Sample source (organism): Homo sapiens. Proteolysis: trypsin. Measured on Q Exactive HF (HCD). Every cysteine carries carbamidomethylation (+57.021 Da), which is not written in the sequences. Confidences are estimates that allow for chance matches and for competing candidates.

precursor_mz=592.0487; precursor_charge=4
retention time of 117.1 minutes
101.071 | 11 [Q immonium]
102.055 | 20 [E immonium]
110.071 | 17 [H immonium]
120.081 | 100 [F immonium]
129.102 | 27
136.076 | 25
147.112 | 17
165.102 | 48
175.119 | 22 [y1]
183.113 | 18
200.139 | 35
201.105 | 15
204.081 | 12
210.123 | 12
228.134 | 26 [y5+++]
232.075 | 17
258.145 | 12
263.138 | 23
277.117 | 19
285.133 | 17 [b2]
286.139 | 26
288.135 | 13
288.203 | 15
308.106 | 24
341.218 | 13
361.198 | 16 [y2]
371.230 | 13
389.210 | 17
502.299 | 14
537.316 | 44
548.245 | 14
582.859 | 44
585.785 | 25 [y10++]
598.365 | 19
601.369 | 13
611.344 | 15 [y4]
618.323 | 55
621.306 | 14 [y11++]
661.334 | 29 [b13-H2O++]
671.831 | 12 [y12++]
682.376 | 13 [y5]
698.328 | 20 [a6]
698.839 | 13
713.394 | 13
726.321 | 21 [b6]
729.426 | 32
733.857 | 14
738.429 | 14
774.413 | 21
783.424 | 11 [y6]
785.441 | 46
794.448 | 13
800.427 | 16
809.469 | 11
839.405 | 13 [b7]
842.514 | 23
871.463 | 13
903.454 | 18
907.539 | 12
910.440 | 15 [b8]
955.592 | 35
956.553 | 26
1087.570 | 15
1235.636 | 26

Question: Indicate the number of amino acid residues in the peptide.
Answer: Number of residues: 21.

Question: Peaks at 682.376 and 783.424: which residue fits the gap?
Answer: Between the peaks lies a gap of 101.048, matching threonine (T), for which the residue mass is 101.048.

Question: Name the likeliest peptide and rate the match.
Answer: FHPSEQLALTASGDQTAHIWR
ID confidence: 99%
Likely also present: QVIINLINQK, charge 2, m/z 591.86; its peaks: y1 147.112, b3 341.218, y4 502.299, y6 729.426, y7 842.514, y8 955.592